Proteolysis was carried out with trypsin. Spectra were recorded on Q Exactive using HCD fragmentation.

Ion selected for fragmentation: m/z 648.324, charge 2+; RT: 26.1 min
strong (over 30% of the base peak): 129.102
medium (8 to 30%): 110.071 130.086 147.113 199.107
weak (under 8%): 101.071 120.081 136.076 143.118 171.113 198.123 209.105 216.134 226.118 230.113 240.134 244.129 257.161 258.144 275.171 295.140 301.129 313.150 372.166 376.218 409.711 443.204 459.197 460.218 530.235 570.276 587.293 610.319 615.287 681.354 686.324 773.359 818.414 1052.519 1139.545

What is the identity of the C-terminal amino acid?
Lysine, K.

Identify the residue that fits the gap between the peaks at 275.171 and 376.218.
The spacing comes out at 101.047. That corresponds to threonine (T), residue mass 101.048.

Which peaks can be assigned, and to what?
101.071 imm(Q), 110.071 imm(H), 120.081 imm(F), 129.102 a1, 130.086 y1-17, 147.113 y1, 216.134 a2, 226.118 b2-18, 230.113 internal TQ, 244.129 b2, 257.161 y2-18, 258.144 y2-17, 275.171 y2, 313.150 b3-18, 372.166 internal SFH, 376.218 y3, 409.711 y7^2, 443.204 internal SFHA, 459.197 internal SSFH, 460.218 b4-18, 570.276 y10^2, 587.293 a5, 610.319 y5, 615.287 b5, 681.354 y6, 686.324 b6, 773.359 b7, 818.414 y7, 1052.519 y9, 1139.545 y10

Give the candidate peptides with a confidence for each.
(cam)-VSSFHASFTQK, probability 90%

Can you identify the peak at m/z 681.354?
m/z 681.354 is identified as y6, representing the last 6 residues (ASFTQK), charge 1+.

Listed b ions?
b2, b5, b6 and b7.

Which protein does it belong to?
Outer-membrane lipoprotein carrier protein (lolA, P61318), residues 34 to 44.